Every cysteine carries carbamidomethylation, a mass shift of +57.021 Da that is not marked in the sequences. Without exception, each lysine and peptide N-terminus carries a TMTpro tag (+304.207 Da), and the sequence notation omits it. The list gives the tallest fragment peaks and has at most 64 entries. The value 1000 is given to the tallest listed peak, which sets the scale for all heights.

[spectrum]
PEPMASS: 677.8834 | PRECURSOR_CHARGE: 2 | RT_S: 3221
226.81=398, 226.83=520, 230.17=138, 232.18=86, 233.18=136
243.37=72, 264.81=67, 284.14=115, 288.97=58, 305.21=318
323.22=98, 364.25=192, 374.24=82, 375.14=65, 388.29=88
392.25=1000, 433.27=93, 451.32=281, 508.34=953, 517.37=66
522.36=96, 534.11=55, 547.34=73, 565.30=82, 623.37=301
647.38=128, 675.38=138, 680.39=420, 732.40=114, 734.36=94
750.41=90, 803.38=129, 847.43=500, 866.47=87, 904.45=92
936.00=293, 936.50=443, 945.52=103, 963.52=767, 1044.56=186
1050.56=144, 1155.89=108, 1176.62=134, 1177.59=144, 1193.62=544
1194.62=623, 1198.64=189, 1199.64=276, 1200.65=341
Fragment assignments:
y1 +K	451.32
y2 +G	508.34
y3 +N[+0.9840]	623.37
y4 +G	680.39
y5 +W	866.47
y6 +P	963.52
b1 +S	392.25
b3 +PW	675.38
b4 +G	732.40
b5 +N[+0.9840]	847.43
b6 +G	904.45
a1	364.25
a3	647.38
int PW	284.14
cleaved tag	305.21
Putative IDs:
  SPWGN[+0.9840]GK | confident, 99%
Modifications: deamidation on N5 | Chemical formula: C49[13C]14H97N11[15N]4O17 | Theoretical neutral mass: 1353.7538 Da | Precursor error: -1.1 ppm | Intensity explained: 47% | Bonds covered: 6 of 6 | Protein match: Chemotaxis protein (B9G79_03390, A0A1Z3N5B9) | Residues: 176-182 | Protein's organism: Bdellovibrio bacteriovorus | Observed mass: 1353.752 Da | Stretches of unproven order: none

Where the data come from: Digested with trypsin. Acquired on Orbitrap Fusion Lumos.